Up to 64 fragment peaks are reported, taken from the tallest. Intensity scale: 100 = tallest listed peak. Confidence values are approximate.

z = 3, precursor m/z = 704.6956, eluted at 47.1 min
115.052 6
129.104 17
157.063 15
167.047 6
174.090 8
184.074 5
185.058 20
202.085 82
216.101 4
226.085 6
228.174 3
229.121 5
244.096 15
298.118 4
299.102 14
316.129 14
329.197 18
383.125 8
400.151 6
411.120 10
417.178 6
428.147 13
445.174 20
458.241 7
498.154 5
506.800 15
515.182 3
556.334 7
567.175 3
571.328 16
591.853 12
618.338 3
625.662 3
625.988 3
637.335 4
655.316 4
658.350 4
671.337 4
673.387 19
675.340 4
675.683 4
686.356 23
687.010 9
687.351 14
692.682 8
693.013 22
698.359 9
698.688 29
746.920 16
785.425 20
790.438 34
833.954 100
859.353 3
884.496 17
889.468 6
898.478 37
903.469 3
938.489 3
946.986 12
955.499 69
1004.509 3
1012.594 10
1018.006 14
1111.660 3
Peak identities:
m/z 955.499: y16^2
m/z 202.085: b2
m/z 316.129: b3
m/z 445.174: b4
m/z 946.986: y16-NH3^2
m/z 184.074: b2-H2O
m/z 185.058: b2-NH3
m/z 298.118: b3-H2O
m/z 299.102: b3-NH3
m/z 428.147: b4-NH3
m/z 515.182: b5-NH3
m/z 174.090: a2
m/z 698.359: precursor-H2O^3
m/z 698.688: precursor-NH3^3
Candidate: SNNESSFYAVKLARHLFK via the M+1 peak [55%]; or another sequence or form [45%]

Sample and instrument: The sample is from Homo sapiens. Proteolytic enzyme: trypsin. Fragmentation used: HCD.